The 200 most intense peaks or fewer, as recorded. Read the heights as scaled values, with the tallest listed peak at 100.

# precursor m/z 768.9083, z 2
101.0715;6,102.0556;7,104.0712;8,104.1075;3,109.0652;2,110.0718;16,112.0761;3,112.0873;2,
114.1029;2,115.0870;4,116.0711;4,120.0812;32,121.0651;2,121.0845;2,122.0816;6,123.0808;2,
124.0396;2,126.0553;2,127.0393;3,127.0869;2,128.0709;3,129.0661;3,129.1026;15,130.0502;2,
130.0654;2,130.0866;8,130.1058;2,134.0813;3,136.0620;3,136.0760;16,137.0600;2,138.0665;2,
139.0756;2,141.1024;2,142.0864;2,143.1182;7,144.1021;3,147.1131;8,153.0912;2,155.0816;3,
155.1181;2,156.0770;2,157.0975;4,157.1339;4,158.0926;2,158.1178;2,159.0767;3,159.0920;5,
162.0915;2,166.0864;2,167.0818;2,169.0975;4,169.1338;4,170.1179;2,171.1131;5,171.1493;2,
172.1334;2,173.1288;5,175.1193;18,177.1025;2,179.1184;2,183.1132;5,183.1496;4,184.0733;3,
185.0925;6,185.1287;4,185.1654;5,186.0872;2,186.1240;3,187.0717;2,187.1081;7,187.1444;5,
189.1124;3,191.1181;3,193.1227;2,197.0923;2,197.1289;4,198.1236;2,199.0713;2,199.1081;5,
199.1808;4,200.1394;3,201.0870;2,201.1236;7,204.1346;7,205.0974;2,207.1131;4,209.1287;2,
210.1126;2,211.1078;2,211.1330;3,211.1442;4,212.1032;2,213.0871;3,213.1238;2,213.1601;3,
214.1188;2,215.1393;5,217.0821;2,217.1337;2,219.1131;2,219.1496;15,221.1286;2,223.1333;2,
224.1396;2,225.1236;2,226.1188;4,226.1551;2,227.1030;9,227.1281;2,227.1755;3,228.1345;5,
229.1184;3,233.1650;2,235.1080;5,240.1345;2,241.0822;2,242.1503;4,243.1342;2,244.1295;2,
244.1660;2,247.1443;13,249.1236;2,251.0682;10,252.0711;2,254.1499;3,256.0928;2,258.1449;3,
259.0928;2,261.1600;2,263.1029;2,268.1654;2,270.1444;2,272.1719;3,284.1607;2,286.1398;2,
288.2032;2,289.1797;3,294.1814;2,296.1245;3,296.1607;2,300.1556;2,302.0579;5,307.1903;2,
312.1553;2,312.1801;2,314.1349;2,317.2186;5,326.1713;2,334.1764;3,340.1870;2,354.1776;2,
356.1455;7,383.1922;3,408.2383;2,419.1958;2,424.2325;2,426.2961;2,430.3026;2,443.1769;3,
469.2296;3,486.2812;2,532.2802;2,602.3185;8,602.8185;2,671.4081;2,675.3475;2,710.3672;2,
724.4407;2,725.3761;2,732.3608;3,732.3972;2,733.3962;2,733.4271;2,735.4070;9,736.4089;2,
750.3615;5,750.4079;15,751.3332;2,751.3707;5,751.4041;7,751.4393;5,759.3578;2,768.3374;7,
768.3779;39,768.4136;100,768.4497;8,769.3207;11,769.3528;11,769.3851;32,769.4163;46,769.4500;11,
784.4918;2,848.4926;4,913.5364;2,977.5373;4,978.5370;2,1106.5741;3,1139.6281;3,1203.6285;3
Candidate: VFSPEEISAM[+15.9949]ILGK
Probability: 0.99
Elemental formula: C69H113N15O22S | Calculated mass: 1535.7905 Da | Intensity explained: 20% | Cleavages seen: 10 of 13 | Neutral mass: 1535.802 Da | Residues the ladder does not order: V1-F2, S8-M10
Fragment ions: 102.0556 Imm-E, 120.0812 Imm-F, 121.0845 Imm-F iso1, 129.1026 y1-H2O+, 130.0866 y1-NH3+, 147.1131 y1+, 186.1240 y2-H2O+, 187.1081 y2-NH3+, 204.1346 y2+, 219.1496 a2+, 247.1443 b2+, 296.1245 internal SPE-H2O, 314.1349 internal SPE, 317.2186 y3+, 334.1764 b3+, 356.1455 internal PEE, 419.1958 internal ISAM[+15.9949], 430.3026 y4+, 443.1769 internal SPEE, 469.2296 internal PEEI, 602.3185 y11++, 602.8185 y11++ iso1, 671.4081 y7-CH4SO+, 710.3672 y13-H2O++, 735.4070 y7+, 736.4089 y7+ iso1, 784.4918 y8-CH4SO+, 848.4926 y8+, 913.5364 y9-CH4SO+, 977.5373 y9+, 978.5370 y9+ iso1, 1106.5741 y10+, 1139.6281 y11-CH4SO+, 1203.6285 y11+

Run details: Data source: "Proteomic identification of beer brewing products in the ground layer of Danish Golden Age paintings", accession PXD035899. Experimental condition: material: painting ground layer (canvas). The peptides come from proteins digested with trypsin. Spectra from Q Exactive HF, fragmentation method HCD.